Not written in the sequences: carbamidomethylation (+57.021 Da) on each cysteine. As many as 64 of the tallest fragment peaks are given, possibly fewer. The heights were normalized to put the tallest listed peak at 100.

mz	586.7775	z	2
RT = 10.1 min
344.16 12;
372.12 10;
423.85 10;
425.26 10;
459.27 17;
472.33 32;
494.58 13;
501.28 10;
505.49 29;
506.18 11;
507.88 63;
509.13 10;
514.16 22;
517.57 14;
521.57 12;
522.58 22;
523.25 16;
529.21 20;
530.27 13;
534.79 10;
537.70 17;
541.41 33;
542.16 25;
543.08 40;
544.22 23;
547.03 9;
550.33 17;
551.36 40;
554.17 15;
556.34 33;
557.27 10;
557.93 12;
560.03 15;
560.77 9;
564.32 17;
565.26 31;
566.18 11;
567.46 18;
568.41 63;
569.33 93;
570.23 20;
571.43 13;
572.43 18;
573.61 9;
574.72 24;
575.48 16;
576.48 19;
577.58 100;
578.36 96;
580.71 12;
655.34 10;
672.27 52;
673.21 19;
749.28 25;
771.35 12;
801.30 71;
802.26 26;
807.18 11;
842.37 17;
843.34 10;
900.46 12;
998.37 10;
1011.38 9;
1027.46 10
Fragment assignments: 425.26: y3 +HIR, 672.27: y5 +SC, 801.30: y6 +E, 900.46: y7 +V, 507.88: y9^2 +GG, 551.36: y10^2 +S, 372.12: b5, 501.28: b6 +E, 998.37: b10, 577.58: precursor-H2O^2, 673.21: y5+i, 802.26: y6+i
Suggested sequence: ASGGVESCHIR (prob. 99%)
Mods: only the fixed ones | Elemental formula: C46H77N17O17S | Share of listed intensity explained: 28% | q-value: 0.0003 | Source protein: Pentraxin-related protein PTX3 (Ptx3, P48759) | Location: 350-360 | Precursor neutral mass: 1171.540 Da | Stretches of unproven order: S7-C8, H9-I10

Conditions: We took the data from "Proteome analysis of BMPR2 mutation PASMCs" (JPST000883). Organism: Mus musculus. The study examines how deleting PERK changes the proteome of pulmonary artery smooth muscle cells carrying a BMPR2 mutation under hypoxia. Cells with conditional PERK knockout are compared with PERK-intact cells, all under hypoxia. Sample details: material: pulmonary artery smooth muscle cells; genotype: BMPR2 mutant, PERK conditional knockout; treatment: hypoxia. Enzyme: trypsin. For these measurements the instrument was Orbitrap Fusion ETD. MS2 resolution: low (0.5 m/z tolerance).